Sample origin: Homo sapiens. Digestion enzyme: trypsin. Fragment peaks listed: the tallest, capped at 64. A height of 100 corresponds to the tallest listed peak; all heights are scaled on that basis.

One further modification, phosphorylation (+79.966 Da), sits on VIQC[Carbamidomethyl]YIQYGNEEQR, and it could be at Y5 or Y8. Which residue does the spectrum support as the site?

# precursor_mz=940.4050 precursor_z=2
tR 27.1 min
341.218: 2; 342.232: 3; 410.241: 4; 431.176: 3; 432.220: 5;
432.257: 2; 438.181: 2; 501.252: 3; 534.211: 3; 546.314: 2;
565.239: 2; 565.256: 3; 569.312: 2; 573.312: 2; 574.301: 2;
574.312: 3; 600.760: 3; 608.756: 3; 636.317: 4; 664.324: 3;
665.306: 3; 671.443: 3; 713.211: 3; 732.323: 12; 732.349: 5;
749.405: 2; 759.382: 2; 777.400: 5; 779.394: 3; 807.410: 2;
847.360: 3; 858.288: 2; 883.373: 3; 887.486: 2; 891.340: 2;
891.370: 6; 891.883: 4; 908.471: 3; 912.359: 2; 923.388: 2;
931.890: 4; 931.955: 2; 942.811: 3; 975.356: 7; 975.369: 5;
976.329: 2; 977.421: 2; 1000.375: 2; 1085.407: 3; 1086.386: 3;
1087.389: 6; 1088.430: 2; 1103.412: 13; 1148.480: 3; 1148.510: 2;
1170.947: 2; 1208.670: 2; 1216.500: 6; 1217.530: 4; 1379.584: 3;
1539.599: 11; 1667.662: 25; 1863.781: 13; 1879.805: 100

Y8, not Y5, is consistent with y7 at 975.356, y8 at 1103.412 and y9 at 1216.500. The peptide is VIQC[Carbamidomethyl]YIQY[Phospho]GNEEQR; the site is Y8.

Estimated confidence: secure
Fragment matches:
b3: 341.218
y3: 432.220
b4: 501.252
y9++: 608.756
a5: 636.317
b5: 664.324
y6: 732.323
a6: 749.405
b6-H2O: 759.382
b6: 777.400
parent-NH3++: 931.890
y7: 975.356
y8-H2O: 1085.407
y8-NH3: 1086.386
y8: 1103.412
b8: 1148.480
y9: 1216.500
y10: 1379.584
y11: 1539.599
y12: 1667.662
parent: 1879.805